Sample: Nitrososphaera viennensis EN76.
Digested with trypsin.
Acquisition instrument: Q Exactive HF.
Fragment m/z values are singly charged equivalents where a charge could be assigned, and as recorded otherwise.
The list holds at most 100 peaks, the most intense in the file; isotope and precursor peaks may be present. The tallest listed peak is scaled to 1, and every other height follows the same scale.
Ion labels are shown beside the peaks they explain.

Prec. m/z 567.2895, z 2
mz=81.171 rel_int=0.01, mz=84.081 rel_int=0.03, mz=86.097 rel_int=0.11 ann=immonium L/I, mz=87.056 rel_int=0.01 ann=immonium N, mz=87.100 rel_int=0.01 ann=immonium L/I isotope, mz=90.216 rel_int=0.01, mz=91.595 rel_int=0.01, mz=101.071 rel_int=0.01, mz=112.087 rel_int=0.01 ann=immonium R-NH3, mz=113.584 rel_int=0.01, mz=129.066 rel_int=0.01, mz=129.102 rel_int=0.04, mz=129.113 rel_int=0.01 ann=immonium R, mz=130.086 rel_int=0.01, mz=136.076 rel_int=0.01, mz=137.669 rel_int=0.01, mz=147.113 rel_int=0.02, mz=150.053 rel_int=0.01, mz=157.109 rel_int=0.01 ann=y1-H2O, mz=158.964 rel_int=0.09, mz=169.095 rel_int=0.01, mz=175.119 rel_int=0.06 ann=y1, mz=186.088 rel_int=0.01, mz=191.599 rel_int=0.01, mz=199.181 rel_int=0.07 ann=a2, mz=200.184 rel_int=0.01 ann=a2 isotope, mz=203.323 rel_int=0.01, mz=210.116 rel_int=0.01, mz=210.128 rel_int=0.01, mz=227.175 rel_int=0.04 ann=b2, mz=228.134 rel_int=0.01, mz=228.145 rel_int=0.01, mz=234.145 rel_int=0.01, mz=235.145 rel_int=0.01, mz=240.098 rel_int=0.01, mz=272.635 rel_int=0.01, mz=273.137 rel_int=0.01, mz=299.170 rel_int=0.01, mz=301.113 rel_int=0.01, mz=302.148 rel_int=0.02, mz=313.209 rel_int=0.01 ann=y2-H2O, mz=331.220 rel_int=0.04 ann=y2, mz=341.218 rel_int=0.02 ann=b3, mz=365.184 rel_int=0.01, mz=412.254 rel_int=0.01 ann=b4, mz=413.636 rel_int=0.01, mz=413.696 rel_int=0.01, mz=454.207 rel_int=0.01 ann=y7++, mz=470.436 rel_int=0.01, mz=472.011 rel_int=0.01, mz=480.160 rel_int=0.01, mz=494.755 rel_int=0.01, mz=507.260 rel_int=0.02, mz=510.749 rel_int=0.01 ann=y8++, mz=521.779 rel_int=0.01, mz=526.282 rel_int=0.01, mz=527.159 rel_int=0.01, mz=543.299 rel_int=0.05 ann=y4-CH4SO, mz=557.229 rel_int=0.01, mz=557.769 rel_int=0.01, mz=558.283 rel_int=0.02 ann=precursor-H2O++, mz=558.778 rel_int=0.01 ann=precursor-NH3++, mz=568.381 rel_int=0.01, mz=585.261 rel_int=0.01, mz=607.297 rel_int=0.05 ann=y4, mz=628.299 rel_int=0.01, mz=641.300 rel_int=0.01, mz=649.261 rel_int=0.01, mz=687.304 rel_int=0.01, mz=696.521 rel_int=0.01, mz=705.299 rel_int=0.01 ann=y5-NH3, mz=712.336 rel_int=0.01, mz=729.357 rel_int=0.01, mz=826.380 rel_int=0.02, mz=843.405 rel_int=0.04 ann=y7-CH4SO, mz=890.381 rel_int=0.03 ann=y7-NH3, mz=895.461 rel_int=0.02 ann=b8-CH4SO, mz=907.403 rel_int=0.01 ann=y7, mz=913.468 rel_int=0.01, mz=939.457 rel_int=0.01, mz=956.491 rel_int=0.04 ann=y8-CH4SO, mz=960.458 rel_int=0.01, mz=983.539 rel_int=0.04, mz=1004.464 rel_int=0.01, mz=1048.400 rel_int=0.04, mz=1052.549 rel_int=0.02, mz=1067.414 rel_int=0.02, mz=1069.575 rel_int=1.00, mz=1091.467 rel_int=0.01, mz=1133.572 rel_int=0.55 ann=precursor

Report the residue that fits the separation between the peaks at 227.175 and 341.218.
The step is 114.043; asparagine (N) has residue mass 114.043 and matches it.

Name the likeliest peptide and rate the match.
ILNADM[+15.9949]ERR
Confidence: near certain

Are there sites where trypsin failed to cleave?
1; cleavage was missed after R8.

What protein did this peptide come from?
Copper resistance protein CopD (NVIE_013130, A0A060HJ45), residues 113 to 121.